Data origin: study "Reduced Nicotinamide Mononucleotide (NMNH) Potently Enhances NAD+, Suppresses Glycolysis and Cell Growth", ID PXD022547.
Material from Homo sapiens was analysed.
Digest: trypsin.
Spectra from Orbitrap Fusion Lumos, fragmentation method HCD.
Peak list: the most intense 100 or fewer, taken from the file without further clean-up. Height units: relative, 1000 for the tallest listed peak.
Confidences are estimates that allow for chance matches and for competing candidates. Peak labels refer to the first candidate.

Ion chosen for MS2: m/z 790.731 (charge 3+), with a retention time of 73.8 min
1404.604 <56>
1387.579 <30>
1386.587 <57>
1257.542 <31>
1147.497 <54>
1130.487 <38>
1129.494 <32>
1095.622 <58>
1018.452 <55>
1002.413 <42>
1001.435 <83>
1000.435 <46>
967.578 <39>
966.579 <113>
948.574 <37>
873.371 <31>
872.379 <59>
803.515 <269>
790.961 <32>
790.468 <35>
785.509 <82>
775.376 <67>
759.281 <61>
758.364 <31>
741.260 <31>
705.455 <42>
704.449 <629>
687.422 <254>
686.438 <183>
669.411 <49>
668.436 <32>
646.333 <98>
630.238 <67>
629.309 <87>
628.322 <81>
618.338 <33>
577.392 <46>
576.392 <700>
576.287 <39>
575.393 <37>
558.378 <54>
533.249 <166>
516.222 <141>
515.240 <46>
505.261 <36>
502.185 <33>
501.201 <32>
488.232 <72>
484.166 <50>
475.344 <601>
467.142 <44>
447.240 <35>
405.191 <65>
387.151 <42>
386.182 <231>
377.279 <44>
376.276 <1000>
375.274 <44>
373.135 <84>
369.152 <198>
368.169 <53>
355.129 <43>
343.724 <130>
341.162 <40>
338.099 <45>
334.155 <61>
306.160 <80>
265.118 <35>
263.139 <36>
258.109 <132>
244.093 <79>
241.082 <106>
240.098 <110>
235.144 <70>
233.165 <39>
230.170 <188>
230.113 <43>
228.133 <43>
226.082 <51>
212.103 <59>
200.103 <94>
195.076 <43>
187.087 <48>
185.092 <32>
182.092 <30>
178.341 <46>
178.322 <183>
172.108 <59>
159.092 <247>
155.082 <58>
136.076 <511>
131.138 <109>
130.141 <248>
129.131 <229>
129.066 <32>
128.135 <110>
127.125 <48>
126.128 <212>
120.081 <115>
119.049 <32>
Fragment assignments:
- y1 +K(tmt), 376.28
- y2 +V, 475.34
- y3 +T, 576.39
- y4 +Q, 704.45
- y5 +V, 803.52
- y6 +Y, 966.58
- y7 +E, 1095.62
- b2 +QA, 200.10
- b3 +W, 386.18
- b4 +F, 533.25
- b5 +I, 646.33
- b6 +E, 775.38
- b8 +NE, 1018.45
- b9 +E, 1147.50
- b11 +QE, 1404.60
- y3-H2O, 558.38
- y4-H2O, 686.44
- y4-NH3, 687.42
- y4-H2O^2+, 343.72
- y5-H2O, 785.51
- y6-H2O, 948.57
- b2-H2O, 182.09
- b3-H2O, 368.17
- b3-NH3, 369.15
- b4-H2O, 515.24
- b4-NH3, 516.22
- b5-H2O, 628.32
- b5-NH3, 629.31
- b8-NH3, 1001.44
- b9-H2O, 1129.49
- b9-NH3, 1130.49
- b10-H2O, 1257.54
- b11-H2O, 1386.59
- a2, 172.11
- a5, 618.34
- int(QT-H2O), 212.10
- int(EN-H2O), 226.08
- int(VQ), 228.13
- int(QT), 230.11
- int(YV-CO), 235.14
- int(EQ-H2O), 240.10
- int(EN), 244.09
- int(EQ), 258.11
- int(YV), 263.14
- int(WF-CO), 306.16
- int(WF), 334.16
- int(ENE), 373.14
- int(EEQ), 387.15
- int(AWF), 405.19
- int(WFI), 447.24
- imm. F, 120.08
- imm. Y, 136.08
- imm. W, 159.09
- whole tag, 230.17
- reporter ion, 126.13
- reporter ion, 127.13
- reporter ion, 128.14
- reporter ion, 129.13
- reporter ion, 130.14
- reporter ion, 131.14
- y1 isotope, 377.28
- y3 isotope, 577.39
- y4 isotope, 705.46
- y6 isotope, 967.58
- b11-H2O isotope, 1387.58
Top candidate: QAWFIENEEQEYVQTVK(tmt)
How sure: 99%
PTMs: a TMT 6/10/11-plex tag on K17 | Molecular formula: C105[13C]4H161N24[15N]O34 | Theoretical neutral mass: 2369.1742 Da | Species: Homo sapiens | Measured neutral mass: 2369.171 Da | Residues the ladder does not order: Q1-A2, N7-E8